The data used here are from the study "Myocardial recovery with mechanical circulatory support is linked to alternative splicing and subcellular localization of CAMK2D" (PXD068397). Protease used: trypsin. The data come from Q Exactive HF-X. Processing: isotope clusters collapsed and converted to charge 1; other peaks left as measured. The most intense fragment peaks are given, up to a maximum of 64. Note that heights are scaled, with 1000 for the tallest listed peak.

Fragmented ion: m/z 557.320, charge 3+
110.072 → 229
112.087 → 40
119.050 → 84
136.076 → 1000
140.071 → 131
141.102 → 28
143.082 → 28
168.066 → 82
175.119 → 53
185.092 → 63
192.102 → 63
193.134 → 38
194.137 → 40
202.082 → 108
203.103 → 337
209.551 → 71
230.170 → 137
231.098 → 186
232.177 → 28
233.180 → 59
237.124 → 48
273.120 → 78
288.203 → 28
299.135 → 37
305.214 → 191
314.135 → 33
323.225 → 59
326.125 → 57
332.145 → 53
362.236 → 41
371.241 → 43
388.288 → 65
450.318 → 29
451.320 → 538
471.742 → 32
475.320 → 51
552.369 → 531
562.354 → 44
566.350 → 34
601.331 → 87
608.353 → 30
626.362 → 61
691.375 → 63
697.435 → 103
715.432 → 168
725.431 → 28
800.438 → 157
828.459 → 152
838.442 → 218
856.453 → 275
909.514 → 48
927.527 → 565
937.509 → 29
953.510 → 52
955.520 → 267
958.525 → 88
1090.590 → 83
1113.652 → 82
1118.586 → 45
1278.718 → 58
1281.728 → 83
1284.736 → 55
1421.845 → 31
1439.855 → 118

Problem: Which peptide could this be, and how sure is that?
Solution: TETIRPASVYTK[TMTpro] [99%]

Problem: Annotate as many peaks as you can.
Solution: 112.087 (immonium R-NH3); 136.076 (immonium Y); 203.103 (a2); 231.098 (b2); 305.214 (whole tag); 314.135 (b3-H2O); 332.145 (b3); 371.241 (internal TIR); 451.320 (y1); 552.369 (y2); 601.331 (b5); 715.432 (y3); 828.459 (a8); 838.442 (b8-H2O); 856.453 (b8); 927.527 (a9); 937.509 (b9-H2O); 955.520 (b9); 1090.590 (a10); 1118.586 (b10); 1421.845 (y10-H2O); 1439.855 (y10)

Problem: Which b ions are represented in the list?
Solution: b2, b3, b5, b8, b9 and b10.

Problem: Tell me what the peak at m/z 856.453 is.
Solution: The peak at m/z 856.453 is b8: the first 8 residues (TETIRPAS), charge 1+.

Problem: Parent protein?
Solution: Carnitine O-palmitoyltransferase 2, mitochondrial (CPT2, P23786), residues 499 to 510.

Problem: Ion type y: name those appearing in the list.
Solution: y1, y2, y3 and y10.